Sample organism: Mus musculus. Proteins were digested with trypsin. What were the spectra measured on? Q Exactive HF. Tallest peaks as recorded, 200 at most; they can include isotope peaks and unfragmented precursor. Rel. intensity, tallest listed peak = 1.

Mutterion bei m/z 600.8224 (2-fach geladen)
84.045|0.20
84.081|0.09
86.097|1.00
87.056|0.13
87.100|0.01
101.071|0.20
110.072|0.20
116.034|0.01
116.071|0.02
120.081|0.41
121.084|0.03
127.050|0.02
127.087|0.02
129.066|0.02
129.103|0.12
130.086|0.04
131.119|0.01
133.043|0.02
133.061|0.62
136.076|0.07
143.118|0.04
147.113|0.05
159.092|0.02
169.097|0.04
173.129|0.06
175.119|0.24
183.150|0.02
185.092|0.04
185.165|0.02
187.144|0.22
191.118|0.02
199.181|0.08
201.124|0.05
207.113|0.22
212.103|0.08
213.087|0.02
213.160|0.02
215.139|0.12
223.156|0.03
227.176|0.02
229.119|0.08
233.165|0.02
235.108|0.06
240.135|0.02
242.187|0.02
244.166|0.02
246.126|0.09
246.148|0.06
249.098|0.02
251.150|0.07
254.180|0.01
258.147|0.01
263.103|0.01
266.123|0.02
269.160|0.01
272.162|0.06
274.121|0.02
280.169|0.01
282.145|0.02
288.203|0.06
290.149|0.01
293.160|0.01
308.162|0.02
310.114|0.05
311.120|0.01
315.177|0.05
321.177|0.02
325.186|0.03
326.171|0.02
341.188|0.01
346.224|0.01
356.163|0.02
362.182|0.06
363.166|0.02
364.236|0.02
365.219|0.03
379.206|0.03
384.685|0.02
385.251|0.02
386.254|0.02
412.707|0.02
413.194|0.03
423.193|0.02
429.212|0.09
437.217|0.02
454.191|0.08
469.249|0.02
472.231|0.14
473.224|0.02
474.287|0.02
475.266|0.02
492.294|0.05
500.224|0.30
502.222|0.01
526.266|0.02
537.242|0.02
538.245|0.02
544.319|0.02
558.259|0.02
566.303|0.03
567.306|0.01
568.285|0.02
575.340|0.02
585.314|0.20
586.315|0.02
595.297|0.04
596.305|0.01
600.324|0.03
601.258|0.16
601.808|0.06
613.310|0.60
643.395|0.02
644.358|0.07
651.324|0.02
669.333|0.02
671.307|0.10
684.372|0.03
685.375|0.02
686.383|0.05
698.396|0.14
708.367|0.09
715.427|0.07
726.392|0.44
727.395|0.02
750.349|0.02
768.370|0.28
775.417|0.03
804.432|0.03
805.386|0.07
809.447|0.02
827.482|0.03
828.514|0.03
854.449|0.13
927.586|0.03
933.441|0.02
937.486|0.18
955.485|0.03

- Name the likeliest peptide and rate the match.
  * SFQHLLQTLN [0.99]

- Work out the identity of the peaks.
  84.045 imm(Q-NH3), 86.097 imm(L/I), 87.056 imm(N), 87.100 imm(L/I) M+1, 101.071 imm(Q), 110.072 imm(H), 116.034 y1-NH3, 120.081 imm(F), 121.084 imm(F) M+1, 133.061 y1, 187.144 internal-TL-CO, 199.181 internal-LL-CO, 207.113 a2, 215.139 internal-TL, 223.156 internal-HL-CO, 227.176 internal-LL, 229.119 y2-NH3, 235.108 b2, 246.148 y2, 251.150 internal-HL, 266.123 internal-QH, 363.166 b3, 364.236 internal-HLL, 379.206 internal-QHL, 413.194 internal-FQH, 469.249 b8-H2O 2+, 472.231 a4, 492.294 internal-QHLL, 500.224 b4, 585.314 a5, 586.315 a5 M+1, 595.297 b5-H2O, 596.305 b5-H2O M+1, 613.310 b5, 698.396 a6, 726.392 b6, 727.395 b6 M+1, 854.449 b7, 937.486 b8-H2O